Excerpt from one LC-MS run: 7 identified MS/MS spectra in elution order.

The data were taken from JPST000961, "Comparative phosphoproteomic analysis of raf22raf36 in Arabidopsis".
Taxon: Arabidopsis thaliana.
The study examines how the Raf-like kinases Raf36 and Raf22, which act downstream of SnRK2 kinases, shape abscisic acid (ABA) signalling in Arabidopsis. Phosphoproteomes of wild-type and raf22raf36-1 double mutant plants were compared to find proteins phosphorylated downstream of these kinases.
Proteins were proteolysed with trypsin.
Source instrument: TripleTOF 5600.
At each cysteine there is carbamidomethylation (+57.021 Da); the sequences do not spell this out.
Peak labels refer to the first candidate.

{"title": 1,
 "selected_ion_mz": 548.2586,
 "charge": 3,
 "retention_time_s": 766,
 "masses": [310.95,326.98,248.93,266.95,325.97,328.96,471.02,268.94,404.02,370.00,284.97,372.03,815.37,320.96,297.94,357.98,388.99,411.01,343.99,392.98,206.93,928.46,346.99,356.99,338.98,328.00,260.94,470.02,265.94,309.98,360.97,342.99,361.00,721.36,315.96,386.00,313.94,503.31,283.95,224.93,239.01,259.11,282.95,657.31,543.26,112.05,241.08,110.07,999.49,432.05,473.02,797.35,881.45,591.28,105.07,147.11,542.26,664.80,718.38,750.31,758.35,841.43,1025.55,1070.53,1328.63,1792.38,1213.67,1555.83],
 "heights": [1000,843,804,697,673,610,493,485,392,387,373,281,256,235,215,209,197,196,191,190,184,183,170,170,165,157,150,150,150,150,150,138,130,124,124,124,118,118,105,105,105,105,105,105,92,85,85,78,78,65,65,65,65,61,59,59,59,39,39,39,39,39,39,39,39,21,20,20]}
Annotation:
mz,ion
110.07,imm H
147.11,y1
542.26,precursor-H2O^3
543.26,y5
591.28,y12-H2O^2
657.31,y6
664.80,y13^2
721.36,y14^2
758.35,y7
797.35,y8-H2O
815.37,y8
928.46,y9
999.49,y10
1070.53,y11
1328.63,y13
What it could be:
1. NSIEEAALGTNSHGDK	0.90

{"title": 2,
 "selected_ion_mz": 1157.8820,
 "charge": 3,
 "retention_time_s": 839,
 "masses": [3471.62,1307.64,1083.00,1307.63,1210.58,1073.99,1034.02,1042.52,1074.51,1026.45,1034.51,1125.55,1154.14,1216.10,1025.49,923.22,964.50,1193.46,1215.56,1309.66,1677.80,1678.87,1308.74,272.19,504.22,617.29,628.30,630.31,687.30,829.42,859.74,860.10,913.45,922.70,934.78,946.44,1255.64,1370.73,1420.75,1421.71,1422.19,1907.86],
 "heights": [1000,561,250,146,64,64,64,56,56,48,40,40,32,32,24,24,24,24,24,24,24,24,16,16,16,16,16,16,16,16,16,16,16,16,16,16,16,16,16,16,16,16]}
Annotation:
mz,ion
504.22,b5-H3PO4
617.29,b6-H3PO4
630.31,y5
1026.45,b17^2
1034.02,b18-H3PO4^2
1073.99,b18-H2O^2
1083.00,b18^2
1210.58,y10
1215.56,b21^2
1307.64,y11
1677.80,y14
What it could be:
1. S[Phospho]PEHALFTKPVYDQTEQLPPAPWETQEPR	0.85
2. other	0.15

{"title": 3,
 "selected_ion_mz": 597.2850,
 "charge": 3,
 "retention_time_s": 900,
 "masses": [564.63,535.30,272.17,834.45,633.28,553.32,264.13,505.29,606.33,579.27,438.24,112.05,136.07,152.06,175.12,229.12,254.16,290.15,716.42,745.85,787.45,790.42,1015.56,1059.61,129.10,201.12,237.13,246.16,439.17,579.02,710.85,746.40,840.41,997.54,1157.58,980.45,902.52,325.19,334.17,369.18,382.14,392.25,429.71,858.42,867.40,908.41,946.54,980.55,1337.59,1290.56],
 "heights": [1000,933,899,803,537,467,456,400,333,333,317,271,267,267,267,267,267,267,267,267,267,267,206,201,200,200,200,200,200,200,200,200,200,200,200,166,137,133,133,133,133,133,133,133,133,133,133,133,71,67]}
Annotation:
mz,ion
175.12,y1
201.12,a2
229.12,b2
272.17,y2
429.71,y7^2
438.24,y4-H3PO4
439.17,y3
535.30,b5-H2O
564.63,precursor-H3PO4^3
633.28,y5
710.85,b13-H3PO4^2
745.85,y12^2
834.45,b8-H3PO4
840.41,y7-H2O
858.42,y7
1059.61,b10-H3PO4
1157.58,b10
What it could be:
1. LDAPRPTT[Phospho]PKPPS[Phospho]PR	0.85
2. LDAPRPT[Phospho]TPKPPS[Phospho]PR	0.15
Positional isomers that this scan does not fully resolve.

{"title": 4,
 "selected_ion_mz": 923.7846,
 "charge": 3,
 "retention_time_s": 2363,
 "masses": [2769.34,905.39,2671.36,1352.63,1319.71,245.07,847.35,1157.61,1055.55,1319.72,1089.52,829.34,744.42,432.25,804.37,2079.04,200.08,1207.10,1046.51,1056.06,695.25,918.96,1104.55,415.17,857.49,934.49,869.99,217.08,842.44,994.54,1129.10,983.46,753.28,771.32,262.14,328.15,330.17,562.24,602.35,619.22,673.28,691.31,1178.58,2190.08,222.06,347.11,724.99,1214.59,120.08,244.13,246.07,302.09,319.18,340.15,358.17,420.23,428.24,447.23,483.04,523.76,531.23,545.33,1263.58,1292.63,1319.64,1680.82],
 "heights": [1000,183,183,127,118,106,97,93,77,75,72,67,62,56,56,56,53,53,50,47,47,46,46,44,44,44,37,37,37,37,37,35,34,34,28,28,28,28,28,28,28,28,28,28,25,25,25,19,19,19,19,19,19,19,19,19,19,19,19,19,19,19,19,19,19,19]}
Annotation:
mz,ion
120.08,imm F
217.08,a2
244.13,y2-H2O
245.07,b2
262.14,y2
330.17,a3
340.15,b3-H2O
358.17,b3
432.25,y4
545.33,y5
602.35,y6
673.28,b6-H2O
691.31,b6
744.42,y8
804.37,b7
857.49,y9
869.99,y17-H3PO4^2
918.96,y17^2
934.49,y18-H3PO4^2
1055.55,y20-H3PO4^2
1089.52,b9
1104.55,y20^2
1129.10,y21-H3PO4^2
1157.61,y22-H3PO4^2
1319.71,y13
1352.63,b12-H3PO4
1680.82,y16
2079.04,y19
2190.08,y20-H2O
2769.34,precursor
What it could be:
1. DELGFEIERPPS[Phospho]PPMHLAAGLGIDK	0.99

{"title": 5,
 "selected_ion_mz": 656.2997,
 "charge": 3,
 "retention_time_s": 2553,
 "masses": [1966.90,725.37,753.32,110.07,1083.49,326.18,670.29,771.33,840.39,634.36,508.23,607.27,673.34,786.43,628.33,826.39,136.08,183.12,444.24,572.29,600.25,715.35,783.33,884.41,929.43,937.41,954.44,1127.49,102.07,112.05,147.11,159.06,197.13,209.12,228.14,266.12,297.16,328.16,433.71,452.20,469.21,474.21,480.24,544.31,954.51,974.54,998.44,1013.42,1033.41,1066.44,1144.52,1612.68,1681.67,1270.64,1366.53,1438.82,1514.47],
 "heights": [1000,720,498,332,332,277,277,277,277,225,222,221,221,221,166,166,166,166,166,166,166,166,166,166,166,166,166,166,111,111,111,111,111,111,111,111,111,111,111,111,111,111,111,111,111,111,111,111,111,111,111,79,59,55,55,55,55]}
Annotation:
mz,ion
110.07,imm H
147.11,y1
228.14,b2
297.16,b3-H3PO4
444.24,b4-H3PO4
469.21,y8-NH3^2
572.29,b6-H3PO4
628.33,y5
670.29,b12^2
673.34,b7-H3PO4
725.37,y6
753.32,b7-H2O
771.33,b7
786.43,b8-H3PO4
826.39,b15-H3PO4^2
840.39,y7
884.41,b8
937.41,y8-NH3
954.44,y8
1083.49,y9
1127.49,b10
1144.52,b11-H3PO4
1612.68,b14
What it could be:
1. RAS[Phospho]FGATIENDPCIHAK	0.99

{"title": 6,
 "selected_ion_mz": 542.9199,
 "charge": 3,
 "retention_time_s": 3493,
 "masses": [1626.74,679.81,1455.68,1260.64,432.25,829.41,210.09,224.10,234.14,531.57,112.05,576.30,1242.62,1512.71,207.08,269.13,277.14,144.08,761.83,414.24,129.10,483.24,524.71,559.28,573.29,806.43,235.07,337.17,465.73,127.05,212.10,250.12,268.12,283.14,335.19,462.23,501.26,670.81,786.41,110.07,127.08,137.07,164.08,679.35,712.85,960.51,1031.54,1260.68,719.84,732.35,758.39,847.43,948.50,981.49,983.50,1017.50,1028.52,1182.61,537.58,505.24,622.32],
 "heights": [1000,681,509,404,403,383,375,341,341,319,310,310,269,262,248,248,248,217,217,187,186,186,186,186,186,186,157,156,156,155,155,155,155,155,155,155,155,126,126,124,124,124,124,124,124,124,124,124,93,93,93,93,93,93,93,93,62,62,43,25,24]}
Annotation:
mz,ion
110.07,imm H
129.10,y1-H2O
144.08,a2
234.14,y2
269.13,b3
335.19,y3
414.24,y4-H2O
432.25,y4
462.23,b9-H2O^2
501.26,y5-H3PO4
576.30,int PNAHR
670.81,y12-H2O^2
679.35,y13-H3PO4^2
679.81,y12^2
719.84,y13-NH3^2
1028.52,b10
1260.64,y12-H3PO4
1455.68,y13
1512.71,y14
1626.74,precursor
What it could be:
1. NGPPNAHRPSS[Phospho]PTSK	0.95
2. NGPPNAHRPS[Phospho]SPTSK	0.05
Positional isomers that this scan does not fully resolve.

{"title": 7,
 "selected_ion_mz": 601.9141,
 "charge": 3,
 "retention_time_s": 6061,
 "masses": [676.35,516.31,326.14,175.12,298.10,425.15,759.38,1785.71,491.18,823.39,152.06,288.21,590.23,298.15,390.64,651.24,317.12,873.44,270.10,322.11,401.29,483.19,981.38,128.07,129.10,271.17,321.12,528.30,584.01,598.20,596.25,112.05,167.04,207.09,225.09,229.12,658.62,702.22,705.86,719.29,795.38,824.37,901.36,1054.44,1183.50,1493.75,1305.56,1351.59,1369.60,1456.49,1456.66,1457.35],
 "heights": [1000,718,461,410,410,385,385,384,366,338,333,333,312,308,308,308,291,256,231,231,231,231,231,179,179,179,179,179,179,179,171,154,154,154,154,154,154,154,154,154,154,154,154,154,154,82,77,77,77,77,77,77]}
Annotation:
mz,ion
175.12,y1
229.12,int DL
270.10,a2
271.17,y2-NH3
298.10,b2
317.12,b5-H2O^2
390.64,b6^2
401.29,y3
425.15,b7-H2O^2
483.19,int HSEE
491.18,b8^2
516.31,y4
596.25,precursor-NH3^3
651.24,b5
676.35,y5
702.22,b11^2
823.39,y6
873.44,y7-CH4SO
1351.59,y11-H2O
1369.60,y11
What it could be:
1. HCHSEESNM[Oxidation]CDLLR	0.99